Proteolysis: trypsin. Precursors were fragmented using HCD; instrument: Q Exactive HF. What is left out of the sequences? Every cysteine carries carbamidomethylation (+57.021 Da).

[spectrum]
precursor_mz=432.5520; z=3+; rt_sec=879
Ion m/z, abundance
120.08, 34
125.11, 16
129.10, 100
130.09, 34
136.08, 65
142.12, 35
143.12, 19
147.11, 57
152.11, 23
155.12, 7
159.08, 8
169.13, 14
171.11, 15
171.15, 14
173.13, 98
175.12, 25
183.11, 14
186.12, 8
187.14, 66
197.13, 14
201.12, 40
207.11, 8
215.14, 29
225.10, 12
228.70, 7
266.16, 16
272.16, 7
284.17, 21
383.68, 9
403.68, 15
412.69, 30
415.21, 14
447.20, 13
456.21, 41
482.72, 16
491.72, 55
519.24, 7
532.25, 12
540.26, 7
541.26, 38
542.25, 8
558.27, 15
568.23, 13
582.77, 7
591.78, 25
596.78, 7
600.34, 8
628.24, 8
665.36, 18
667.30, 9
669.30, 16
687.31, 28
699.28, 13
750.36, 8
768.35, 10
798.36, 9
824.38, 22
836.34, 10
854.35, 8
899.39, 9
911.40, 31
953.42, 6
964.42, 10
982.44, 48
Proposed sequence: LTVASHEE[Methyl]MHK
Match probability: 90%
Other candidates: none close
Calculated monoisotopic mass: 1294.6340 Da | Precursor mass error: +0.2 ppm | Cleavages seen: 10 of 10 | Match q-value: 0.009 | Precursor neutral mass: 1294.634 Da
Fragment ions: y1-H2O at 129.10, y1-NH3 at 130.09, int VA-CO at 143.12, y1 at 147.11, int AS at 159.08, int VA at 171.11, int TV-CO at 173.13, int TV-H2O at 183.11, a2 at 187.14, b2-H2O at 197.13, int TV at 201.12, b2 at 215.14, int SH at 225.10, y2-H2O at 266.16, y2 at 284.17, y6-H2O 2+ at 403.68, y6 2+ at 412.69, y3 at 415.21, y7-H2O 2+ at 447.20, y7 2+ at 456.21, y8-H2O 2+ at 482.72, y8 2+ at 491.72, y9-H2O 2+ at 532.25, y4-H2O at 540.26, y9 2+ at 541.26, y4 at 558.27, y10-H2O 2+ at 582.77, y10 2+ at 591.78, y5-H2O at 669.30, y5 at 687.31, y6 at 824.38, y7 at 911.40, y8-H2O at 964.42, y8 at 982.44